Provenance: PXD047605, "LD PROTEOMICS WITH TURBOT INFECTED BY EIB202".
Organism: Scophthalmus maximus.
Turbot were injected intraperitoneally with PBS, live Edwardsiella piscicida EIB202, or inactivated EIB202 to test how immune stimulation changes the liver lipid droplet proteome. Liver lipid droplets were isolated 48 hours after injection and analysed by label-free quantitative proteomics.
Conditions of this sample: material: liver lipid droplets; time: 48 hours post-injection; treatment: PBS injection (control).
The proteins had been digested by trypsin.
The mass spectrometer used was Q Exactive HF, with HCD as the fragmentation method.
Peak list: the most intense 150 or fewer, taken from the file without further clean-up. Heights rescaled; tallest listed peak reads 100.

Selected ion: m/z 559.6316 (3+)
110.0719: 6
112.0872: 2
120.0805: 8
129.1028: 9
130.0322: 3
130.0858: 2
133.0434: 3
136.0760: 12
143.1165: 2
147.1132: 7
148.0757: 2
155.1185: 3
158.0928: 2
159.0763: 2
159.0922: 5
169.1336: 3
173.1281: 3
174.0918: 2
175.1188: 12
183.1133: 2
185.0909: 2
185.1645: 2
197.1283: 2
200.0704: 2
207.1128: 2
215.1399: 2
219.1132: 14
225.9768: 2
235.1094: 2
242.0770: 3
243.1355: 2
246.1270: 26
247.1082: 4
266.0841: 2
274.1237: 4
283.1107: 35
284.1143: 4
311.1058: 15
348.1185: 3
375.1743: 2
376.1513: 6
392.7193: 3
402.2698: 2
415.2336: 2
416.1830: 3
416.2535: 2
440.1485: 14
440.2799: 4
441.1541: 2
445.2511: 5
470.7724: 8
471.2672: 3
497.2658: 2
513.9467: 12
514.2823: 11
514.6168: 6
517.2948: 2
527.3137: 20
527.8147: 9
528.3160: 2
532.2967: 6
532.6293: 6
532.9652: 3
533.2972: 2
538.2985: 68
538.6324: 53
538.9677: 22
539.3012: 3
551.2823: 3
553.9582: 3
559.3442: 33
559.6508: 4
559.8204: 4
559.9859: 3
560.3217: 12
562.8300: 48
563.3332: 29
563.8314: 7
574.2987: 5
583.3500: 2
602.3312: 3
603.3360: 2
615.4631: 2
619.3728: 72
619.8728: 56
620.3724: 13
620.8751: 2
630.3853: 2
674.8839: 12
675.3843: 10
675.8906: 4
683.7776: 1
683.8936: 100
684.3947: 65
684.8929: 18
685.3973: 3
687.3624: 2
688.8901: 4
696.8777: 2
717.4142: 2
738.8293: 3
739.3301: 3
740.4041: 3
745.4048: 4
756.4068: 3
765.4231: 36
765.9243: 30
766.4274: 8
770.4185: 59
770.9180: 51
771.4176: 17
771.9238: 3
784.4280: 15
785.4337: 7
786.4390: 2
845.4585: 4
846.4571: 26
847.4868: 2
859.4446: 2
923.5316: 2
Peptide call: M(ox)YELALRPIEGNVR, high
Modifications: oxidation on M1
Elemental formula: C73H121N21O22S
Calculated monoisotopic mass: 1675.8716 Da
Order taken from the database: P8-I9, G11-V13
What each peak is: 683.8936: y12^2+, 619.3728: y11^2+, 538.2985: precursor-64^3+, 684.3947: y12^2+ isotope, 619.8728: y11^2+ isotope, 538.6324: precursor-64^3+ isotope, 562.8300: y10^2+, 765.4231: y13^2+, 283.1107: a2, 765.9243: y13^2+ isotope, 563.3332: y10^2+ isotope, 538.9677: precursor-64^3+ 2nd isotope, 527.3137: y9^2+, 684.8929: y12^2+ 2nd isotope, 784.4280: y7, 311.1058: b2, 440.1485: b3, 620.3724: y11^2+ 2nd isotope, 136.0760: imm(Y), 674.8839: y12-18^2+, 175.1188: y1, 675.3843: y12-18^2+ isotope, 527.8147: y9^2+ isotope, 766.4274: y13^2+ 2nd isotope, 470.7724: y8^2+, 563.8314: y10^2+ 2nd isotope, 785.4337: y7 isotope, 376.1513: b3-64, 574.2987: y5, 445.2511: y4, 284.1143: a2 isotope, 247.1082: b2-64, 675.8906: y12-18^2+ 2nd isotope, 392.7193: y7^2+, 685.3973: y12^2+ 3rd isotope, 553.9582: precursor-17^3+, 539.3012: precursor-64^3+ 3rd isotope, 786.4390: y7 2nd isotope, 528.3160: y9^2+ 2nd isotope, 215.1399: EL-28 internal, 441.1541: b3 isotope, 112.0872: imm(R-17), 158.0928: y1-17, 243.1355: EL internal, 620.8751: y11^2+ 3rd isotope